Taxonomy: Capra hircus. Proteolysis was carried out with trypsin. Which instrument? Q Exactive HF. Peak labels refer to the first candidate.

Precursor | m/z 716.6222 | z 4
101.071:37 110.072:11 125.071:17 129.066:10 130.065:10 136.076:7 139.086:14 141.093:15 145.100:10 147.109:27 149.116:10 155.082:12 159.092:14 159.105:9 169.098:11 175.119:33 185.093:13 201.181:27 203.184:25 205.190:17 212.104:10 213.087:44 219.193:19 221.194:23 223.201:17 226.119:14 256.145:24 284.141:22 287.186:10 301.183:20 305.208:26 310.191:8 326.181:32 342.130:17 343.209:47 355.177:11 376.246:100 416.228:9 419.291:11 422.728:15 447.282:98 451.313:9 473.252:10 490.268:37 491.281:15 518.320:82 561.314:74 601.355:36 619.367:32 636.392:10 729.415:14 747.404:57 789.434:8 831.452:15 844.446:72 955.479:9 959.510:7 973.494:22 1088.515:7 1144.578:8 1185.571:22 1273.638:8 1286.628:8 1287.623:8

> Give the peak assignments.
* 101.07 = imm Q
* 159.09 = imm W
* 169.10 = internal PA
* 175.12 = y1+
* 185.09 = internal PD-CO
* 213.09 = internal PD
* 226.12 = internal QP
* 256.15 = internal PW-CO
* 284.14 = internal PW
* 326.18 = y3-NH3+
* 342.13 = internal PDE
* 343.21 = y3+
* 355.18 = internal PWA
* 376.25 = b1+
* 419.29 = a2+
* 422.73 = y7++
* 447.28 = b2+
* 473.25 = y4-NH3+
* 490.27 = y4+
* 518.32 = b3+
* 561.31 = y5+
* 601.36 = b4-H2O+
* 619.37 = b4+
* 729.42 = b5-H2O+
* 747.40 = y6+
* 789.43 = b10++
* 831.45 = b11-NH3++
* 844.45 = y7+
* 955.48 = y8-H2O+
* 959.51 = b7+
* 973.49 = y8+
* 1088.52 = y9+
* 1185.57 = y10+
* 1286.63 = y11+
* 1287.62 = y11+ 13C

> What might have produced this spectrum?
[+304.2054]-AAATQPDAK[+304.2054]DTPDEPWAFPAR
Estimated confidence: confident

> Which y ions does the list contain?
y1, y3, y4, y5, y6, y7, y8, y9, y10 and y11.

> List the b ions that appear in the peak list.
b1, b2, b3, b4, b7 and b10.